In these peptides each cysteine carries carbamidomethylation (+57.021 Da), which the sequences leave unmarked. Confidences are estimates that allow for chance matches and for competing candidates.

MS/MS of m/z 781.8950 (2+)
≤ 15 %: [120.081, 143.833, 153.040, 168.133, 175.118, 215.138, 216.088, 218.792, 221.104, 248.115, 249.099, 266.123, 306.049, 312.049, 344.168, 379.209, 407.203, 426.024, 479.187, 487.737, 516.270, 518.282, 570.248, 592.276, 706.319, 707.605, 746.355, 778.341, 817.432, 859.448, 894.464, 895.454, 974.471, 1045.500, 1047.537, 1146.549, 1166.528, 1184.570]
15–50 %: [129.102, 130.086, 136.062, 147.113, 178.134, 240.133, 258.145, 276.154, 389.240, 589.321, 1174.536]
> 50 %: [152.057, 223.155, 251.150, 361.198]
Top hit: HLQHTEIDAEIEK, probability 99%
Mods: none | Elemental formula: C67H107N19O24 | Calculated mass: 1561.7736 Da | Error: +1.2 ppm | Share of listed intensity explained: 58% | Source protein: Uncharacterized protein (PMI3449, B4F2L6) | Organism: Proteus mirabilis | Measured neutral mass: 1561.775 Da
Matched peaks: 147.113: y1; 276.154: y2; 389.240: y3; 518.282: y4; 589.321: y5; 817.432: y7; 1047.537: y9; 1184.570: y10; 251.150: b2; 379.209: b3; 516.270: b4; 746.355: b6; 859.448: b7; 974.471: b8; 487.737: b8^2+; 1045.500: b9; 1174.536: b10; 129.102: y1-18; 130.086: y1-17; 258.145: y2-18; 344.168: y6-17^2+; 361.198: b3-18; 223.155: a2; 1146.549: a10; 266.123: int QH

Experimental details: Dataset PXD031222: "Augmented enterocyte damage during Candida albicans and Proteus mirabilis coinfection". The study's record names Candida albicans and Proteus mirabilis HI4320. The protease used was trypsin. Run on Q Exactive HF.